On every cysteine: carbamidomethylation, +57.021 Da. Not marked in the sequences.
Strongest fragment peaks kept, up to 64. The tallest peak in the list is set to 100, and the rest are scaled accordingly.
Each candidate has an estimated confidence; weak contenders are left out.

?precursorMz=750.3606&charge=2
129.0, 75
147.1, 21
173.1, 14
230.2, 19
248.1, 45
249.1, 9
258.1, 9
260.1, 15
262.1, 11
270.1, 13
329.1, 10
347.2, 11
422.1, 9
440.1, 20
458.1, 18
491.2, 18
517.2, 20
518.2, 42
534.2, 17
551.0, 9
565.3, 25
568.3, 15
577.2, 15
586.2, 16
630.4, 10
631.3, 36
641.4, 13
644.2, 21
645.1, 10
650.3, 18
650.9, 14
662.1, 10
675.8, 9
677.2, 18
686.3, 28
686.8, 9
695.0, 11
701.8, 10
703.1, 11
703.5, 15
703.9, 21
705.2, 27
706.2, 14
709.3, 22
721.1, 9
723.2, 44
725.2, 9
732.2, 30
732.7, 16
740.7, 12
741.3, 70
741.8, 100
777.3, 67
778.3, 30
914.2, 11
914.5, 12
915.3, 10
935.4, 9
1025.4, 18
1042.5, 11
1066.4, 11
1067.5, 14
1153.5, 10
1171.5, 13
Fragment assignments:
y1 +K 147.1
y2 +T 248.1
y3 +V 347.2
y5 +MS 565.3
y7 +PD 777.3
y9 +QH 1042.5
y10 +E 1171.5
y11^2+ +K 650.3
b3 +EAK 329.1
b4 +E 458.1
b5 +Q 586.2
b6 +H 723.2
b8 +PD 935.4
b9 +M 1066.4
b10 +S 1153.5
y1-18 129.0
y9-17 1025.4
b4-18 440.1
a2 173.1
b10^2+ or y10-18^2+ 577.2
parent-18^2+ 741.8
y7 isotope 778.3
Peptide candidates:
#1 EAKEQHPDMSVTK (99%)
Mods: none
Calculated mass: 1498.7086 Da
Precursor mass error: -1.3 ppm
Matched intensity: 46%
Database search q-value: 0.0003

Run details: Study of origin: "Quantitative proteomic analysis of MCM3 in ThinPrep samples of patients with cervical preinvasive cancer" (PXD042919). Organism of origin: Homo sapiens. Pilot clinical proteomics study testing whether proteins measured in residual ThinPrep cervical cytology samples (notably MCM3 and EVPL) can discriminate women with no lesion (NILM), ASC-US and low-grade lesion or worse (≥LSIL). These runs are the label-free DDA shotgun analyses of individual patient ThinPrep samples, measured in monthly batches on two Orbitrap instruments; targeted PRM was used for quantification. The sample: material: cervical cytology cells (ThinPrep liquid-based sample); method: Orbitrap Fusion Lumos, DDA. Proteolytic enzyme: trypsin. MS2 resolution: low (0.5 m/z tolerance).